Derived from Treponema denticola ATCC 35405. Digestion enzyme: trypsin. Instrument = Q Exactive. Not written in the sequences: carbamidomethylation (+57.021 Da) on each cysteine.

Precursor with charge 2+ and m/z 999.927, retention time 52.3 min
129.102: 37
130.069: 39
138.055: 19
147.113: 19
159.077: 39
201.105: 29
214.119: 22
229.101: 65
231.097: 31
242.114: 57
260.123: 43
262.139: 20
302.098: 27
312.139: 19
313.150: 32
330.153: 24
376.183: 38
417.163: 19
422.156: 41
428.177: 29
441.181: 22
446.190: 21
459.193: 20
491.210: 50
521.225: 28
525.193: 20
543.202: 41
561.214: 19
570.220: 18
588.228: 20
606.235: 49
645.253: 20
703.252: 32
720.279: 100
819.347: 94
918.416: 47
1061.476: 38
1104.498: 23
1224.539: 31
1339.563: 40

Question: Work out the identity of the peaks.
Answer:
y1-H2O: 129.10
y1: 147.11
b2: 159.08
int. VN: 214.12
b3-H2O: 242.11
b3: 260.12
y2: 262.14
int. ADD: 302.10
b4-H2O: 313.15
y3: 376.18
int. DYE[Methyl]: 422.16
b5-H2O: 428.18
b5: 446.19
y4: 491.21
int. VDYE[Methyl]: 521.23
b6-H2O: 543.20
b6: 561.21
y5-H2O: 588.23
y5: 606.24
y6-NH3: 703.25
y6: 720.28
y7: 819.35
y8: 918.42
y9: 1061.48
y10: 1224.54
y11: 1339.56

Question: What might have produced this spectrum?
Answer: TGTADDVDYE[Methyl]VVNDDNDK
Posterior probability: 90%
Alternative assignments: n/a

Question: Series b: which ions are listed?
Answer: b2, b3, b5 and b6.

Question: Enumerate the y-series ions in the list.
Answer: y1, y2, y3, y4, y5, y6, y7, y8, y9, y10 and y11.

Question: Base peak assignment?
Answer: m/z 720.279 is due to y6, that is, the last 6 residues (NDDNDK), charge 1+.

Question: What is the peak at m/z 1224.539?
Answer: Ion: y10. m/z: 1224.539. Corresponds to the last 10 residues (YEVVNDDNDK), charge 1+.